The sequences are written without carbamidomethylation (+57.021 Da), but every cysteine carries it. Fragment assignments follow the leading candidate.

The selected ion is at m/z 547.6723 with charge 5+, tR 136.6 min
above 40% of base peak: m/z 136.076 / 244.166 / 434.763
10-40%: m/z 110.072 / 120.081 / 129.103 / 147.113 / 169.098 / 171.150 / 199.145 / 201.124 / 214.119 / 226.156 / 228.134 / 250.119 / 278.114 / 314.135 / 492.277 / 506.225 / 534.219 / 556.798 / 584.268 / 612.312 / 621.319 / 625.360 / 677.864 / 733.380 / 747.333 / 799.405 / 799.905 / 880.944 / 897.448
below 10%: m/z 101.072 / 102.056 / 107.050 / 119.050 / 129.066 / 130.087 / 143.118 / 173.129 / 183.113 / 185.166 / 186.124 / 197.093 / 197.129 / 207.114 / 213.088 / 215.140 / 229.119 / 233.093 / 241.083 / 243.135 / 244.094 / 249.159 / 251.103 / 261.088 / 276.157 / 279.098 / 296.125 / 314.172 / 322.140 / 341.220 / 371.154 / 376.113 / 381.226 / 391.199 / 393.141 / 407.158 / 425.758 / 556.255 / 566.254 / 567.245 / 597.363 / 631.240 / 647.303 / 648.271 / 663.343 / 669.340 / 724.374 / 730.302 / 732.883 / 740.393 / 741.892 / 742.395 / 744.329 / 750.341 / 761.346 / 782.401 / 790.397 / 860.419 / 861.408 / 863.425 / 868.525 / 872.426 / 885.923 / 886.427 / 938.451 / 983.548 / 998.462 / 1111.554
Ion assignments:
m/z 101.072: imm Q
m/z 102.056: imm E
m/z 110.072: imm H
m/z 120.081: imm F
m/z 129.103: y1-18
m/z 130.087: y1-17
m/z 136.076: imm Y
m/z 147.113: y1
m/z 186.124: a2
m/z 197.093: b2-17
m/z 213.088: internal PD
m/z 214.119: b2
m/z 215.140: internal LE-28
m/z 226.156: y2-18
m/z 228.134: internal IN
m/z 243.135: internal LE
m/z 244.094: internal DQ
m/z 244.166: y2
m/z 250.119: internal NY-28
m/z 251.103: internal YD-28
m/z 278.114: internal NY
m/z 279.098: internal YD
m/z 296.125: internal PDT-18
m/z 314.135: internal PDT
m/z 322.140: internal TGY
m/z 381.226: y3
m/z 391.199: internal YIN
m/z 393.141: internal NYD
m/z 407.158: internal YDQ
m/z 434.763: y7^2+
m/z 492.277: y8^2+
m/z 506.225: internal INYD
m/z 534.219: internal PDTGY
m/z 556.798: y9^2+
m/z 566.254: b6-18
m/z 567.245: b6-17
m/z 584.268: b6
m/z 612.312: y10-18^2+
m/z 621.319: y10^2+
m/z 647.303: internal PDTGYI
m/z 677.864: y11^2+
m/z 730.302: b7-17
m/z 732.883: y12-18^2+
m/z 733.380: y12-17^2+
m/z 741.892: y12^2+
m/z 742.395: y12^2+ iso1
m/z 747.333: b7
m/z 790.397: y13-18^2+
m/z 799.405: y13^2+
m/z 799.905: y13^2+ iso1
m/z 860.419: b8
m/z 868.525: y7
m/z 872.426: y14-17^2+
m/z 880.944: y14^2+
m/z 983.548: y8
Match: VNPDTGYINYDQLEEN[+0.9840]ARLFHPK
Estimated probability: 99%
Other candidates: n/a
PTMs: deamidation on N16; Matched intensity: 74%; Backbone bonds with an ion: 15 of 22; From protein: Serine hydroxymethyltransferase, cytosolic (SHMT1, P34896); Location: 174-196; Taxon: Homo sapiens; Precursor neutral mass: 2733.325 Da; Residues the ladder does not order: V1-N2, P3-G6, A17-F20

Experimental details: The sample derives from Homo sapiens. Experimental condition: method: Q Exactive, LC-MS/MS. The protease used was trypsin. Fragmented by HCD.